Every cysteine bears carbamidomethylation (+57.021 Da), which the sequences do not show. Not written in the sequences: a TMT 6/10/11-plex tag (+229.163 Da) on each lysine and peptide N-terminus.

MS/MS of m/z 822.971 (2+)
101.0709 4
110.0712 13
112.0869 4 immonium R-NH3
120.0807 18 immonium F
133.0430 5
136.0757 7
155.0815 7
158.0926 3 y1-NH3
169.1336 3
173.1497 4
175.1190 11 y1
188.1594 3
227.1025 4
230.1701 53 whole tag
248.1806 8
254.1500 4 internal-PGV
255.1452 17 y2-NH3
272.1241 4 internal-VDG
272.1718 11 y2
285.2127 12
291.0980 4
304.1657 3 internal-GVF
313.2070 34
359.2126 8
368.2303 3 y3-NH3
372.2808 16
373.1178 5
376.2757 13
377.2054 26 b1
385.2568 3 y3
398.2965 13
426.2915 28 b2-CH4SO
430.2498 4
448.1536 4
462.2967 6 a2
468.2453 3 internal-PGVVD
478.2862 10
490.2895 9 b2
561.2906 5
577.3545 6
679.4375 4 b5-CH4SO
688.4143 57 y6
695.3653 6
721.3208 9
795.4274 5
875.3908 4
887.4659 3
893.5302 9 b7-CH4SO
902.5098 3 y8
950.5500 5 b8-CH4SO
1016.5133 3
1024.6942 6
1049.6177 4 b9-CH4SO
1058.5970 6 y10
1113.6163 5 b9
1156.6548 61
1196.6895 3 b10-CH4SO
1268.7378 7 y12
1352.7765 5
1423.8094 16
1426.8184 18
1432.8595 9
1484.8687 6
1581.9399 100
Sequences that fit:
#1 M(ox)IPGVVDGVFLPR [99%]
Modifications: oxidation on M1
Chemical formula: C73[13C]4H126N17[15N]O19S
Backbone bonds with an ion: 9 of 12
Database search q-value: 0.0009
From protein: Cocaine esterase (CES2, O00748)
Location: 309-321
Taxon: Homo sapiens
Order not shown by the fragments: G4-V5, V6-D7, G8-V9

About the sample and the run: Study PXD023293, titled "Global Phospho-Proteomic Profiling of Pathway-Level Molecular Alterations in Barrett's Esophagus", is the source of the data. The sample was obtained from Homo sapiens. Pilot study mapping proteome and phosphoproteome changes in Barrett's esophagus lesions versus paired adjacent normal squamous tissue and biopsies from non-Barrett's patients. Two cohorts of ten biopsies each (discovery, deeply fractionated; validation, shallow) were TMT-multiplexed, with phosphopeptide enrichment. Recorded for this sample: material: esophageal biopsy; multiplexed: Barrett's esophagus, paired adjacent normal and non-Barrett's control biopsies. Proteolysis was carried out with trypsin. The data come from Q Exactive HF-X. These are deconvoluted peaks, so an ion of higher charge, the precursor included, can appear at its 1+ m/z.